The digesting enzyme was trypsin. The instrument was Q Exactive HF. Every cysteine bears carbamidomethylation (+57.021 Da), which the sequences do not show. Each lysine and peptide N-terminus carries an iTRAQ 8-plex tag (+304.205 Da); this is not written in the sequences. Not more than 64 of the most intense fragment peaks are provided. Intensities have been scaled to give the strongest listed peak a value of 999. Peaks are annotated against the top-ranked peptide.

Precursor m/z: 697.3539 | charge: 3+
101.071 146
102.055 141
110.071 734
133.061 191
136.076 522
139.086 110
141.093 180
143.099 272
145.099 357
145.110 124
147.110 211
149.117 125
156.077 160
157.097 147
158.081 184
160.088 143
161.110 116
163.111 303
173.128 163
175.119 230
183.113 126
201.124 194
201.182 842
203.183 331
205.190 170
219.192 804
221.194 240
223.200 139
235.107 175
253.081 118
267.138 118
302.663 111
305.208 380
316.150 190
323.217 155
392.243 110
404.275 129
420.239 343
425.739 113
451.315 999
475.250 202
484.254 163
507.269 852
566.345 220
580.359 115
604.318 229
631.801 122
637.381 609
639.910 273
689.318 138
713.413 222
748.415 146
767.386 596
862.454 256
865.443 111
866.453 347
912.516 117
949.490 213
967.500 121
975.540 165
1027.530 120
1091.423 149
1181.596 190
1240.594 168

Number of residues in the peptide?
It has 13 residues.

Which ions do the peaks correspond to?
y1: 451.315
immonium H: 110.071
b1: 420.239
y7++: 604.318
y3: 713.413
y2: 566.345
b9: 1240.594
immonium E: 102.055
y4++: 425.739
b6-H2O: 865.443
a1: 392.243

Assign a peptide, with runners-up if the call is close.
* DFSGATLEDHFDK [0.98]

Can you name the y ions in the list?
y1, y2, y3, y4 and y7.